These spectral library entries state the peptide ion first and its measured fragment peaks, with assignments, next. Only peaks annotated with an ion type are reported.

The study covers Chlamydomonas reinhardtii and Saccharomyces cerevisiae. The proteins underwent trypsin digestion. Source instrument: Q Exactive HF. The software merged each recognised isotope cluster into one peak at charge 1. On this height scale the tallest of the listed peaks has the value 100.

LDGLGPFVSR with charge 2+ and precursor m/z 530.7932
86.097(100.0) imm(L/I)
112.087(3.0) imm(R-NH3)
120.081(21.8) imm(F)
127.087(2.5) internal-GP-CO
143.118(16.8) internal-GL-CO
155.082(2.7) internal-GP
158.092(2.1) y1-NH3
171.114(8.2) internal-GL
175.119(20.2) y1
187.109(4.4) internal-VS
201.124(19.1) a2
228.135(4.9) internal-GLG
229.118(21.4) b2
245.129(2.1) internal-PF
262.152(7.5) y2
268.165(2.9) internal-LGP
286.140(37.1) b3
302.152(2.4) internal-GPF
331.685(2.3) y6²⁺
343.162(2.8) internal-DGLG
361.219(4.1) y3
605.342(33.2) y5
645.337(2.4) y6-NH3
662.362(69.1) y6
775.445(2.5) y7
832.469(30.0) y8
947.494(15.7) y9
Reliability: firm, 99%